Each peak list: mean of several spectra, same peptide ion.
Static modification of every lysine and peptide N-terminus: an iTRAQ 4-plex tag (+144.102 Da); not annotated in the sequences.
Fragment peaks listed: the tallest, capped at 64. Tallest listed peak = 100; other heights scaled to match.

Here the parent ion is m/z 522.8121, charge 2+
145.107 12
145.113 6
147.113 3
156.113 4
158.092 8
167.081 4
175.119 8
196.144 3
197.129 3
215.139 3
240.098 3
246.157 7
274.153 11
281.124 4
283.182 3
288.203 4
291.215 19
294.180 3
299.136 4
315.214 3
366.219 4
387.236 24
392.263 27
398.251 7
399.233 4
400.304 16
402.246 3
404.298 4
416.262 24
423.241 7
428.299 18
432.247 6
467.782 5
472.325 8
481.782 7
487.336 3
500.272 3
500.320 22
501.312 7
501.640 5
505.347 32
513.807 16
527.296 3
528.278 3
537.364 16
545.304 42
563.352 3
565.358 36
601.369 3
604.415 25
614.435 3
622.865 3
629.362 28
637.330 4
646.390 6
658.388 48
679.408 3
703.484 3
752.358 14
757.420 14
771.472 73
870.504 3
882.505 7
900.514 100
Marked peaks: y1 = 175.119; y2 = 288.203; y3 = 416.262; y4 = 545.304; y5 = 658.388; y6 = 771.472; b1 = 274.153; b2 = 387.236; b3 = 500.320; b4 = 629.362; b5 = 757.420; b6 = 870.504; y1-NH3 = 158.092; y3-H2O = 398.251; y3-NH3 = 399.233; y4-H2O = 527.296; y4-NH3 = 528.278; a1 = 246.157; a3 = 472.325; a4 = 601.369; parent-H2O^2 = 513.807; whole tag = 145.107
Potential peptides:
1. ELIEQLR: secure, 99%
Modified residues: only the fixed ones
Elemental formula: C43[13C]3H81N12[15N]O14
Monoisotopic mass: 1043.6097 Da
Bonds covered: 6 of 6
Order not fixed by the main ion series: none

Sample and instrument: The sample material stems from Plasmodium falciparum. Tandem mass spectra were obtained by HCD.